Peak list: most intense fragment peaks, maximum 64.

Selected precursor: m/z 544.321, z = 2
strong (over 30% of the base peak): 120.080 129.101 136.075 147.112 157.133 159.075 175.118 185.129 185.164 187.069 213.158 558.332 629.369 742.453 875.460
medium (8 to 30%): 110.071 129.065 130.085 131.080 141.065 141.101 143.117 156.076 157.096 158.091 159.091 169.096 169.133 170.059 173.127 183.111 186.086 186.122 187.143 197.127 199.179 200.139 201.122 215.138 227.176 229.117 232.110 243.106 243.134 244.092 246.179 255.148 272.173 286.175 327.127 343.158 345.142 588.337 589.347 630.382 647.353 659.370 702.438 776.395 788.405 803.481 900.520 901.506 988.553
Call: VGQTLEVTLK - near certain, 99%
Mods: none | Molecular formula: C48H86N12O16 | Monoisotopic mass: 1086.6285 Da | Bonds covered: 6 of 9 | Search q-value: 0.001 | Observed mass: 1086.627 Da
Assigned peaks:
ion	m/z
a2+	129.101
y1-NH3+	130.085
y1+	147.112
b2+	157.096
y5-H2O++	286.175
y5+	589.347
y6+	702.438
y7+	803.481
y9+	988.553

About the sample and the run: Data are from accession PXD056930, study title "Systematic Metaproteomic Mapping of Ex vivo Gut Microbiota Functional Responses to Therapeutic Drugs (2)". Sample details: organism: human gut metagenome; material: feces (ex vivo cultured gut microbiota). Peptides were generated by digestion with trypsin. Spectra were acquired by HCD fragmentation; the instrument was Orbitrap Exploris 480.